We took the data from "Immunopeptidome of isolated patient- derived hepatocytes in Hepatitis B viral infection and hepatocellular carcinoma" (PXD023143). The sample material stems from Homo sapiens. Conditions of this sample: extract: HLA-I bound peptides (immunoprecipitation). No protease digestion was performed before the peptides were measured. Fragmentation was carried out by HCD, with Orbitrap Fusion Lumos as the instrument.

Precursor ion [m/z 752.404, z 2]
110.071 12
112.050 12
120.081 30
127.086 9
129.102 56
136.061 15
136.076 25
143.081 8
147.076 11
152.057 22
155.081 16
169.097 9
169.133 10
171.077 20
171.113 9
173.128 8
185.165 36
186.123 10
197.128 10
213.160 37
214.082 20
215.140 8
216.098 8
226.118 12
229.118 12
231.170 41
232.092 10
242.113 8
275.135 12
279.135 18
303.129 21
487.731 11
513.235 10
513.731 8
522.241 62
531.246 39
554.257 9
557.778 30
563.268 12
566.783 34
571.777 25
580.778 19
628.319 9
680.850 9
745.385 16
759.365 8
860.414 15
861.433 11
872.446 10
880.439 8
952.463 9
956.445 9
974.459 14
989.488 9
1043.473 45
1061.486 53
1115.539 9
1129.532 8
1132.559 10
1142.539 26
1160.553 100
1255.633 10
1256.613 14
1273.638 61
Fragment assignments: 147.076 a2, 186.123 int(GK), 213.160 y2-H2O, 214.082 b3-H2O, 216.098 int(SGA), 229.118 int(ID), 231.170 y2, 232.092 b3, 275.135 a4, 303.129 b4, 487.731 b11++, 522.241 b12-H2O++, 531.246 b12++, 571.777 b13-H2O++, 580.778 b13++, 628.319 b14-H2O++, 745.385 b9, 860.414 b10, 956.445 b11-H2O, 974.459 b11, 1043.473 b12-H2O, 1061.486 b12, 1132.559 a13, 1142.539 b13-H2O, 1160.553 b13, 1255.633 b14-H2O, 1256.613 b14-NH3, 1273.638 b14
Top hit: SSGASGGKIDNSVLVL
How sure: secure
Close rivals: none found
Modifications: none
Molecular formula: C63H110N18O24
Matched intensity: 57%
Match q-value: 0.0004
Organism: Homo sapiens
Neutral mass: 1502.793 Da
Order taken from the database: S1-G3, S5-I9, V15-L16